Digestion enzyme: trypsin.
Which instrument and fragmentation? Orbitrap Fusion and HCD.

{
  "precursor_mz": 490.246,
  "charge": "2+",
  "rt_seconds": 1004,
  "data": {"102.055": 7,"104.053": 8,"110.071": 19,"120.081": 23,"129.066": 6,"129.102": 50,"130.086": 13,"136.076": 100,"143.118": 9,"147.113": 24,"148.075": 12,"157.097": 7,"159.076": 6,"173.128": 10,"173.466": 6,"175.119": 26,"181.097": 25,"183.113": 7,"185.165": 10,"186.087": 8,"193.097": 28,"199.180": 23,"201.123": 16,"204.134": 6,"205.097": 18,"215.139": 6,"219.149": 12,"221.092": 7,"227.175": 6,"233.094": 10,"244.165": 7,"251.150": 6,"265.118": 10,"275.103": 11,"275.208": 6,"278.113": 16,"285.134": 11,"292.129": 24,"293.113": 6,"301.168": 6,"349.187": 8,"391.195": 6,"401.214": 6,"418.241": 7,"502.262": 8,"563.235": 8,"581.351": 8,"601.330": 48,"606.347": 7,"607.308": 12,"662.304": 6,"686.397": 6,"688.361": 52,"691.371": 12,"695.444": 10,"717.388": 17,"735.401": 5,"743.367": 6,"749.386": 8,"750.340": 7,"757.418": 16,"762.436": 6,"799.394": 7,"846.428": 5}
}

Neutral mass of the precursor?
978.477 Da. Working: subtract the proton mass 1.00728 from the m/z, then multiply by 2.

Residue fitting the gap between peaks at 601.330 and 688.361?
They sit 87.031 apart, and that matches serine (S) (residue mass 87.032).

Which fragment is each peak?
immonium E = 102.055; immonium Y = 136.076; y1 = 175.119; b2-NH3 = 275.103; b2 = 292.129; y5++ = 301.168; y3 = 391.195; y5 = 601.330; y6 = 688.361; y7-NH3 = 799.394

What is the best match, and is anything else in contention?
YQSPLSER
Estimated confidence: high

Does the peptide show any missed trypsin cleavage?
No missed sites.

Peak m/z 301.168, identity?
m/z 301.168: y5++, the last 5 residues (PLSER), charge 2+.